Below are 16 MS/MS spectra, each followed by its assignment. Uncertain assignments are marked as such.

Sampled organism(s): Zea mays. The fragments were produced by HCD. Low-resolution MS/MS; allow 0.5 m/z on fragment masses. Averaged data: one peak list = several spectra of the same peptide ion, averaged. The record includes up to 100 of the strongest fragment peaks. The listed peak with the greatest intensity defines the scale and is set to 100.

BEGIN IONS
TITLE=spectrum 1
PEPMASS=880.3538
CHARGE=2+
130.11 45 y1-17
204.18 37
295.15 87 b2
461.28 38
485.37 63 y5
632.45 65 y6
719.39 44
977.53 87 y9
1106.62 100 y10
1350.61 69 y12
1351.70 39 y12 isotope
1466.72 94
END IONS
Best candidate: M(+15.99)FDDEEDDDFVAPAK
Certainty: 0.90
PTMs: oxidation on M1

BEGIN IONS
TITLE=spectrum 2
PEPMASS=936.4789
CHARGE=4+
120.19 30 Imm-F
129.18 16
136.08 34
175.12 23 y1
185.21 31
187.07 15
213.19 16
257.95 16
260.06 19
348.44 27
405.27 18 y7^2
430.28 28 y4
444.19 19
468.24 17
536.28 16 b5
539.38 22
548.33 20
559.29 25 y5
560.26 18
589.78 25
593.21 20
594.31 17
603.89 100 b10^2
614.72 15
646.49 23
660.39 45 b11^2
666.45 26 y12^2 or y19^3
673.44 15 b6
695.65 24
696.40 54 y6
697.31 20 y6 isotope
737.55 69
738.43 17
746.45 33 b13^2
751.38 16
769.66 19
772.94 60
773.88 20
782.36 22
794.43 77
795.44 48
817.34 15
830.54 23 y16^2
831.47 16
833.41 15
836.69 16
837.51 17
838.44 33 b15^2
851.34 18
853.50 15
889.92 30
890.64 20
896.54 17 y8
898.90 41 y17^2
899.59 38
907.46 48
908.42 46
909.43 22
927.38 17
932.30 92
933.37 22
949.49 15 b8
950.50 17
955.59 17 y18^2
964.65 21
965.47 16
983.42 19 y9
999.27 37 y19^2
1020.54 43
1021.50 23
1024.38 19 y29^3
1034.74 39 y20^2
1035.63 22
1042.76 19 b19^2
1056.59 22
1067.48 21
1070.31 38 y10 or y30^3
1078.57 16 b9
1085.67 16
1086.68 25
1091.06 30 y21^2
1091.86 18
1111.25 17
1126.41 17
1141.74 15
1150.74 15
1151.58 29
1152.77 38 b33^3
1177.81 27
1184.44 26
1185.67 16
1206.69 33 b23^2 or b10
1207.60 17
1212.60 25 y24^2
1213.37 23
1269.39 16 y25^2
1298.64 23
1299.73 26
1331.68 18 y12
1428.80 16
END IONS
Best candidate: LGIDHHFEEQIATALASIHSAGLFNSSSLHEAALR
Certainty: 0.99
PTMs: none; Taxon: Zea mays

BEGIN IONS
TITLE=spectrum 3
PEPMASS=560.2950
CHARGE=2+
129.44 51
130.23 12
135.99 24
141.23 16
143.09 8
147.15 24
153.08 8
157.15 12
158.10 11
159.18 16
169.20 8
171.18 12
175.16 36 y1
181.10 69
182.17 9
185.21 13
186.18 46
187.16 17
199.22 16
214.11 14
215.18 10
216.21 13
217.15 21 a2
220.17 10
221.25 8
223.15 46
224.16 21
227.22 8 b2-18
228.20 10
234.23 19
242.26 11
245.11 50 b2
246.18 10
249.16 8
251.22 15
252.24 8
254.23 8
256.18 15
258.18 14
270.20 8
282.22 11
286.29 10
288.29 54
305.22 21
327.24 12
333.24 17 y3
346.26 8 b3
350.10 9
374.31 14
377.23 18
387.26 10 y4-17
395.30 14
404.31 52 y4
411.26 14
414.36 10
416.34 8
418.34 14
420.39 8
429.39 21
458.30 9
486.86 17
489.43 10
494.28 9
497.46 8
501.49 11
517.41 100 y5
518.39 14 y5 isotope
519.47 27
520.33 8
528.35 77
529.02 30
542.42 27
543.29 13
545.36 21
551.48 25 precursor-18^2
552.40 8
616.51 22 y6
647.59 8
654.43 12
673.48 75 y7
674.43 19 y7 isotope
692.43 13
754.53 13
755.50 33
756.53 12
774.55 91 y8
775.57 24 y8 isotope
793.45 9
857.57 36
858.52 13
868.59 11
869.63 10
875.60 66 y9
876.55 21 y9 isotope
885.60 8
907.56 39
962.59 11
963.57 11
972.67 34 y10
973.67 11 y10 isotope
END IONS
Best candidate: M(+15.99)PTTGVIAGTR
Certainty: 0.99
PTMs: oxidation on M1

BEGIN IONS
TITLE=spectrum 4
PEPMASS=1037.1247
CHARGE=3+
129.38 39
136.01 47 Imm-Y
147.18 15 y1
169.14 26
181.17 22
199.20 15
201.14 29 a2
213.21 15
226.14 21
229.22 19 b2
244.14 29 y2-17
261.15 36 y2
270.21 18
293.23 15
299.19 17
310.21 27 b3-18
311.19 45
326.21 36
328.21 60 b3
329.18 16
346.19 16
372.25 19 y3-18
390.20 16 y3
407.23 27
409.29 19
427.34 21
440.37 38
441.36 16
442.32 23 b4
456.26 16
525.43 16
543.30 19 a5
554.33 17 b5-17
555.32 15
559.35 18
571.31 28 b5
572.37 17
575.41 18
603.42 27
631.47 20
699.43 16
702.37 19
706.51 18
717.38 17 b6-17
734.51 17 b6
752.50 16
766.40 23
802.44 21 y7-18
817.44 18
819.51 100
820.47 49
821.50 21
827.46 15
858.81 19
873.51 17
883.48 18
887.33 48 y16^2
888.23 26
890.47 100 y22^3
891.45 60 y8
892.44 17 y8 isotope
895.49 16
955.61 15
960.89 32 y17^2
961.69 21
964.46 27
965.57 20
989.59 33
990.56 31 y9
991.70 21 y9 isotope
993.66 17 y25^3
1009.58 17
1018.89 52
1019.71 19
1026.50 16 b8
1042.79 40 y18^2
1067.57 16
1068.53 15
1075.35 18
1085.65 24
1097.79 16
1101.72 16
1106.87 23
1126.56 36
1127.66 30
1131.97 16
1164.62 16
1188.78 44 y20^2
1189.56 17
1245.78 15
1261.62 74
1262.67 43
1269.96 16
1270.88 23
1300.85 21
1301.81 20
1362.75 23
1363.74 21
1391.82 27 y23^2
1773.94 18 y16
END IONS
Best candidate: MPVNEYYEYFGPDYTLHVAPSN(+0.98)MENK
Certainty: 0.99
PTMs: deamidation on N22; Taxon: Zea mays

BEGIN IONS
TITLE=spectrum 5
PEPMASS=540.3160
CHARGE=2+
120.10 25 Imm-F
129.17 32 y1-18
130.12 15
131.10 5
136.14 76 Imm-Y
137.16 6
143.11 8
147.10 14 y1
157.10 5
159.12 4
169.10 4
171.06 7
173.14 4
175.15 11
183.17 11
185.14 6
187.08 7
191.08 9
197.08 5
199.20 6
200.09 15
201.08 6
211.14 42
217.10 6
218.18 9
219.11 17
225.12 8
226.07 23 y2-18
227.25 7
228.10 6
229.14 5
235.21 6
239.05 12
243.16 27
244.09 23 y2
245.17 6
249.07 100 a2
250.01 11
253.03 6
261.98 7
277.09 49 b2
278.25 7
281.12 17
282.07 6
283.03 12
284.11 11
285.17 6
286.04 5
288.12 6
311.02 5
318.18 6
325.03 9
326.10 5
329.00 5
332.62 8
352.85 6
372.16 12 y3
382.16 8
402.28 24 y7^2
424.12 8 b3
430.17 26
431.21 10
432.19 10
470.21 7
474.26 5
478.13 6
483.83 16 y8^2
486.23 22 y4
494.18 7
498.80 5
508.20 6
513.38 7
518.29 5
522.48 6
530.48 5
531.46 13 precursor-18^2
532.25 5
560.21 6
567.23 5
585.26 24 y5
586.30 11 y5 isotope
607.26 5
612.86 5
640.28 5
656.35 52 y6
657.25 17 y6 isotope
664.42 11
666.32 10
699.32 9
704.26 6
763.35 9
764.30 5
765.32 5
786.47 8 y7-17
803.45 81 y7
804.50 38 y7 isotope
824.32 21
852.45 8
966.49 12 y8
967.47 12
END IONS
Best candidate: LYFAVNKPK
Certainty: 0.99
PTMs: none

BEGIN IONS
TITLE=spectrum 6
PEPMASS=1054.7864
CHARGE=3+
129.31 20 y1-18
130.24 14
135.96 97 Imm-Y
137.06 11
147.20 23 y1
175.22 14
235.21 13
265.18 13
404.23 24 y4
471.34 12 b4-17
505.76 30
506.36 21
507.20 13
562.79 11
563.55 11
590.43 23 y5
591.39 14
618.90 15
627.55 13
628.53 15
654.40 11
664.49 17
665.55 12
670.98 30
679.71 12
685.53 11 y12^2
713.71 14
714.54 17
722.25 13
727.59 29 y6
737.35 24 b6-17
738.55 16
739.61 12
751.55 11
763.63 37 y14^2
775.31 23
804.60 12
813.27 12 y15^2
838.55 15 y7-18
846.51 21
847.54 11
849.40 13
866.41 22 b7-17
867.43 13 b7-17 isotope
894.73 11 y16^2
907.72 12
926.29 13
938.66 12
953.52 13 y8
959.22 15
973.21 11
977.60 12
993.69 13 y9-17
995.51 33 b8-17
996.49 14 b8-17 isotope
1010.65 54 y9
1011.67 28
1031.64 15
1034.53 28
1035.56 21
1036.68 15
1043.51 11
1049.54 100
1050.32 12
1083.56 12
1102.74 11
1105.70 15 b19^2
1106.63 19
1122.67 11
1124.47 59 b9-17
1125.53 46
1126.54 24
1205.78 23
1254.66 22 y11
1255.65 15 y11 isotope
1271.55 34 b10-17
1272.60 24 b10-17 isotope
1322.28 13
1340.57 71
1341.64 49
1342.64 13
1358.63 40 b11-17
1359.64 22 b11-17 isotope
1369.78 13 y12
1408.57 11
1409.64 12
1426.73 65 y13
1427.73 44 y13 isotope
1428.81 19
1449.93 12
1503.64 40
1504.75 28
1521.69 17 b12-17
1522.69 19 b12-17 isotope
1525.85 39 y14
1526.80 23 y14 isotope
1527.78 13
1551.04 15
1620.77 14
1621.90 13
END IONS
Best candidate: QEETEHEEEFSYVVGDEN(+0.98)GPEHWGSIK
Certainty: 0.99
PTMs: deamidation on N18

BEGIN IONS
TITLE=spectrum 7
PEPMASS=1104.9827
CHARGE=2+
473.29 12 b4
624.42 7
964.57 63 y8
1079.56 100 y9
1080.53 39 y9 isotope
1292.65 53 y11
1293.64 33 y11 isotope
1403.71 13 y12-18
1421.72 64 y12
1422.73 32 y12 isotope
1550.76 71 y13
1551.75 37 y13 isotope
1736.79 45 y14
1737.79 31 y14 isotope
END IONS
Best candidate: NATWWEENVDQETSSAWR
Certainty: 0.90
PTMs: none

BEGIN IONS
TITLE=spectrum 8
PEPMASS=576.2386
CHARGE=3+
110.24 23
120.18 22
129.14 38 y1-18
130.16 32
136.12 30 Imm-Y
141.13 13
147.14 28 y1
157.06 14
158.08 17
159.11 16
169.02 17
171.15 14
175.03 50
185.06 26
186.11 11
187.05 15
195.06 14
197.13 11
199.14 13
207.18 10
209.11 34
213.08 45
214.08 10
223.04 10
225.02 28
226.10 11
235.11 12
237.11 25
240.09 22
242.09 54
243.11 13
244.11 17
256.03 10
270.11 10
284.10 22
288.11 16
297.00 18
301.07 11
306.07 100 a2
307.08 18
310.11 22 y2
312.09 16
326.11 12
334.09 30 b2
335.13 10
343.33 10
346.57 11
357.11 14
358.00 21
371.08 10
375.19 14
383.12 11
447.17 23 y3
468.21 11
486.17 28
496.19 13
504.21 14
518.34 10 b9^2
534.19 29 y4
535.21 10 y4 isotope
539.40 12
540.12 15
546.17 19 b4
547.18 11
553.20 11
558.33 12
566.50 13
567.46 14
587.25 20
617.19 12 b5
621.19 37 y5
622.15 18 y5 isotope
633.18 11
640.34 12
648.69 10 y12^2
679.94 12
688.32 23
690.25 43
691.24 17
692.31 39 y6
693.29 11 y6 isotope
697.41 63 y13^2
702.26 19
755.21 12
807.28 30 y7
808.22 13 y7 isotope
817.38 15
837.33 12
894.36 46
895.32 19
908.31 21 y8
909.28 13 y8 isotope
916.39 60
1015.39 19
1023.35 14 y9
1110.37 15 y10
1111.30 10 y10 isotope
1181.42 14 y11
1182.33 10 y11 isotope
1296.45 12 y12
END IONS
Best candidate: M(+15.99)WPDASDTDASSHYK
Certainty: 0.65
Also possible: MW(+15.99)PDASDTDASSHYK [0.30]

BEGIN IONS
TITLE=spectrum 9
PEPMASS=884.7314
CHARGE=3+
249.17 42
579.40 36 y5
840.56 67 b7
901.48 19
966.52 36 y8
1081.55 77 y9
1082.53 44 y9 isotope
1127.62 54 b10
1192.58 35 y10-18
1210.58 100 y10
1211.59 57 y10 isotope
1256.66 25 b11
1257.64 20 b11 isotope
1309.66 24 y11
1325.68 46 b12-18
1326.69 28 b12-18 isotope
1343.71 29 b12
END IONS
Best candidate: LLDRDQVDGDESVEDEEEDGFLK
Certainty: 0.90
PTMs: none

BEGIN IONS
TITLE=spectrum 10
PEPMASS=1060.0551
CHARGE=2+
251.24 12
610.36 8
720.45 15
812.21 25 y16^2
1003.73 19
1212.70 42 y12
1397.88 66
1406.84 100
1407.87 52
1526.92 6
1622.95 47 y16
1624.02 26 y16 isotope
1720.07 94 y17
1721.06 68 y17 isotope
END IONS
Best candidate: QASLPPEPSPDAEGAVTVVVR
Certainty: 0.60

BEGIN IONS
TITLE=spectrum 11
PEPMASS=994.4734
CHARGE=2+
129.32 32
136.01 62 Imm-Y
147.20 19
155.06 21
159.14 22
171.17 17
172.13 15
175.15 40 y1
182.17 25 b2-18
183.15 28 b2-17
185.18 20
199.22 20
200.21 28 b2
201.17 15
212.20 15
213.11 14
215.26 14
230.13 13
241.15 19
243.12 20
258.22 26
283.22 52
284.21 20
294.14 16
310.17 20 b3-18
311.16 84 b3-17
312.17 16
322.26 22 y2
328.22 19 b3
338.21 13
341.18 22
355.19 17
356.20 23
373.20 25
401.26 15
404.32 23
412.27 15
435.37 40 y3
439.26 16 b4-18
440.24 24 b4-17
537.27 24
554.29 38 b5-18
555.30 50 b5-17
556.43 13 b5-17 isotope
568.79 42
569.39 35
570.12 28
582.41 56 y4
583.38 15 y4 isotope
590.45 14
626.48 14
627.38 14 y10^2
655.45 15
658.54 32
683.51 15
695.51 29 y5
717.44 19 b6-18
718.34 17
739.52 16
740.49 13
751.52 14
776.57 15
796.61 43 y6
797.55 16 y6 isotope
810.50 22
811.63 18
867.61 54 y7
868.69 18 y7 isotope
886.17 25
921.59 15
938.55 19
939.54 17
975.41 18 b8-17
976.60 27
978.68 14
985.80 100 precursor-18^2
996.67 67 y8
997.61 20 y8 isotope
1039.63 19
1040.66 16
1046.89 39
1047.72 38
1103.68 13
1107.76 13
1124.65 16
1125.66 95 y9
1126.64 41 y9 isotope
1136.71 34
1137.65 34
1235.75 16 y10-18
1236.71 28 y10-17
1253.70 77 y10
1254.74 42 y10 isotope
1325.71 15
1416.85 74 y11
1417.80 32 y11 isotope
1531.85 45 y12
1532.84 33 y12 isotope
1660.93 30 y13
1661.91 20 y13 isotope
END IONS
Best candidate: QAQEDYQEEATLFLFR
Certainty: 0.99
PTMs: none

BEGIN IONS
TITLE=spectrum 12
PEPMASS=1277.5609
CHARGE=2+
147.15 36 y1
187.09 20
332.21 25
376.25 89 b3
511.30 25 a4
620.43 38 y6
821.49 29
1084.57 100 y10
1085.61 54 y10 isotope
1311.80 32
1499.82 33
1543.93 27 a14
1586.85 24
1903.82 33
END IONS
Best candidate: NTC(+57.02)YLSDDSGMLLTYEAMAEAAK
Certainty: 0.60

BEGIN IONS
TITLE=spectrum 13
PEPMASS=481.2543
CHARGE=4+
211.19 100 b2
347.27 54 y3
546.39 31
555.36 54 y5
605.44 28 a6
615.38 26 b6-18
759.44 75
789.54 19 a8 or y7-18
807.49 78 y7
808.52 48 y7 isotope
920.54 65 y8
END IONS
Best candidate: PIMFSGAIGQIDHAHISK
Certainty: 0.90
PTMs: none

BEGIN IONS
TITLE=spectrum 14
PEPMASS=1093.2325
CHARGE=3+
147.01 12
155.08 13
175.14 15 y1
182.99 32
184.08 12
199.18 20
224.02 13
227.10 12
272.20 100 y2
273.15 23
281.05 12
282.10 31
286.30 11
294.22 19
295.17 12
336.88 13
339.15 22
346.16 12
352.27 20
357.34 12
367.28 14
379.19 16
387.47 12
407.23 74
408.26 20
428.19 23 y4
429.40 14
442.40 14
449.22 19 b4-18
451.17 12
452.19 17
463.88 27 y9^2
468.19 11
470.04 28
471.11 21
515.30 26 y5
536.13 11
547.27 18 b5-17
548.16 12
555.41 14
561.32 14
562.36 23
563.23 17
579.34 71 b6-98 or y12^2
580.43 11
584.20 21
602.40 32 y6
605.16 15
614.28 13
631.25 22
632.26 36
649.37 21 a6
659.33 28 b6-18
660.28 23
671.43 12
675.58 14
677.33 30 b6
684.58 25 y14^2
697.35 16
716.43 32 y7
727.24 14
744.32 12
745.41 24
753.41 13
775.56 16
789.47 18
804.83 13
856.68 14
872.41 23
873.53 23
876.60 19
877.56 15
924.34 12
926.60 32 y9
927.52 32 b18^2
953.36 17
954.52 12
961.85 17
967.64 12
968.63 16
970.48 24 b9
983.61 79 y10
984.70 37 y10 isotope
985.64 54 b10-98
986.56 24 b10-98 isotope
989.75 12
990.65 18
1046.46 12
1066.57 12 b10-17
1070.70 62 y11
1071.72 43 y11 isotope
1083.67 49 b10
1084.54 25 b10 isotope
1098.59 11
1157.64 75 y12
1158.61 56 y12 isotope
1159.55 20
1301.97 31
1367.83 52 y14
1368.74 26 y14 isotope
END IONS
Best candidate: QNS(+79.97)GPLPPVLPTTGLITSGPISSGPLNSSGVPR
Certainty: 0.90
PTMs: phosphorylation on S3

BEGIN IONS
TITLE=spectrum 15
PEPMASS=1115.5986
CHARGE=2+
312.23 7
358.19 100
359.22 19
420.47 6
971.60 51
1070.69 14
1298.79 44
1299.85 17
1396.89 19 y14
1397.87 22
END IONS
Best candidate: MLAVFSGQVVEVPAELVAAGSR
Certainty: 0.60

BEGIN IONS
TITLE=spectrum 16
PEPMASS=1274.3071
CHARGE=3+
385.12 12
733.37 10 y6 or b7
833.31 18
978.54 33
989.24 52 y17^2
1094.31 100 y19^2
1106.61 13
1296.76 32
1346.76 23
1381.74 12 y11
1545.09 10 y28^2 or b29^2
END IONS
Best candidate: NAPEGTYDAVIVDSSDPIGPAQELFEKPFFQLVAR
Certainty: 0.60